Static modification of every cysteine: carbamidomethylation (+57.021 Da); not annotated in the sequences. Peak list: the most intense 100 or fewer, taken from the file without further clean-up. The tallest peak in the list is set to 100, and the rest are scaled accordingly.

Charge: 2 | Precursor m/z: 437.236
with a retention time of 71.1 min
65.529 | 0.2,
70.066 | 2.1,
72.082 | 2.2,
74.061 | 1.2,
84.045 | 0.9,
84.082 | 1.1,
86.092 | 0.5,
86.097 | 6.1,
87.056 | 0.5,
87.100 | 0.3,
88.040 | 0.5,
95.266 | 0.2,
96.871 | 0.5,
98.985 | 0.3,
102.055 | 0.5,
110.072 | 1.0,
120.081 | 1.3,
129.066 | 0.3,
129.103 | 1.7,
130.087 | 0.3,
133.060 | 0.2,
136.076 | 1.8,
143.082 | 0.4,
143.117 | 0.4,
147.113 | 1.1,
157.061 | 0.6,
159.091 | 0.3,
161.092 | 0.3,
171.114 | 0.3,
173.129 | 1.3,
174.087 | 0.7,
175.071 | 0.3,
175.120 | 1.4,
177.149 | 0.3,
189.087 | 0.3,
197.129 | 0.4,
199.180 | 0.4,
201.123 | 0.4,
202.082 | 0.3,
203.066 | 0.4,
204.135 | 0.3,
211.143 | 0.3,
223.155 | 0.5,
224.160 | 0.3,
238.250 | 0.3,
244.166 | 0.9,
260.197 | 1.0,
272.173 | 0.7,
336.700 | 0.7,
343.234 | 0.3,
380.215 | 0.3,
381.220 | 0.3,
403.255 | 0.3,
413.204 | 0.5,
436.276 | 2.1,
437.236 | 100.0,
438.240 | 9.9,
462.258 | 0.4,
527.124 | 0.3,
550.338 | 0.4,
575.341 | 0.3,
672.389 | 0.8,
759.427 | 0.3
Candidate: NSPLSDLK
Probability: 90%
Modifications: none | Protein match: DNA-directed RNA polymerase III subunit RPC3 (RPC82, P32349) | Position in protein: 229-236 | Species: Saccharomyces cerevisiae | Order taken from the database: S5-D6
Marked peaks:
| m/z | ion |
|---|---|
| 147.11 | y1 |
| 260.20 | y2 |
| 462.26 | y4 |
| 575.34 | y5 |
| 672.39 | y6 |
| 336.70 | y6^2 |
| 759.43 | y7 |
| 380.22 | y7^2 |
| 202.08 | b2 |
| 129.10 | y1-H2O |
| 130.09 | y1-NH3 |
| 87.06 | a1 |
| 174.09 | a2 |
| 437.24 | precursor^2 |
| 413.20 | int(PLSD) |
| 70.07 | P immonium |
| 84.08 | K-NH3 immonium |
| 86.10 | L/I immonium |
| 88.04 | D immonium |
| 87.10 | L/I immonium iso1 |

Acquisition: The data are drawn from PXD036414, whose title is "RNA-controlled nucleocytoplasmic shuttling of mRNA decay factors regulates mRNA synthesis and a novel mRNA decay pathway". Source organism: Saccharomyces cerevisiae. The sample: treatment: anti-FLAG pull-down (bait Xrn1-FLAG); extract: SDS-PAGE in-gel tryptic digest. Enzymatic digestion was performed using trypsin. The fragmentation method was HCD, and the measurements were made on Q Exactive.